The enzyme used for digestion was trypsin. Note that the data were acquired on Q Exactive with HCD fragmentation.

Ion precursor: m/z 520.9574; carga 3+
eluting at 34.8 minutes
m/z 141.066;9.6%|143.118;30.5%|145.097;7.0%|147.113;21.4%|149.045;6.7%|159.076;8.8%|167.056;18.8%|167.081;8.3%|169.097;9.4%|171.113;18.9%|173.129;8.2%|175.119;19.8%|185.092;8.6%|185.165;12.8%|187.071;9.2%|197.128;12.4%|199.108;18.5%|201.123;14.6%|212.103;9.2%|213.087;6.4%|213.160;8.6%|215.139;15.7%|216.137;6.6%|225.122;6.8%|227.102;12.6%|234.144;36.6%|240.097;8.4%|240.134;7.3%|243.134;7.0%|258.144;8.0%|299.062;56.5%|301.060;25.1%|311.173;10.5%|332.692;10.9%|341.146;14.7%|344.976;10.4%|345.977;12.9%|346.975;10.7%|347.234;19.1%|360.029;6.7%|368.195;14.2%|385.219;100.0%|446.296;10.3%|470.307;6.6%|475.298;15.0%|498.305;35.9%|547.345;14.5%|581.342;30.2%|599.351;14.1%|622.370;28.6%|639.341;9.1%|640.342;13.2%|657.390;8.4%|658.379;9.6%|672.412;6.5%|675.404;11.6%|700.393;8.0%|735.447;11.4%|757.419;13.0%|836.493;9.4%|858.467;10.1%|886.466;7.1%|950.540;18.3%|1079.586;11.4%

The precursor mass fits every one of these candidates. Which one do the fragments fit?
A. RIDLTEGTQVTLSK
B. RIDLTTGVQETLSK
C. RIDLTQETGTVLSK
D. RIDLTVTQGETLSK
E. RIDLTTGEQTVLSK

The answer is E. b and y ions that find a matching peak: 9 for A, 8 for B, 8 for C, 6 for D and 11 for E.

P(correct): 99%
Ions assigned: 147.113 [y1]; 234.144 [y2]; 446.296 [y4]; 547.345 [y5]; 675.404 [y6]; 385.219 [b3]; 498.305 [b4]; 599.351 [b5]; 700.393 [b6]; 757.419 [b7]; 886.466 [b8]; 216.137 [y2-H2O]; 215.139 [y4-NH3 2+]; 657.390 [y6-H2O]; 658.379 [y6-NH3]; 368.195 [b3-NH3]; 581.342 [b5-H2O]; 470.307 [a4]; 858.467 [a8]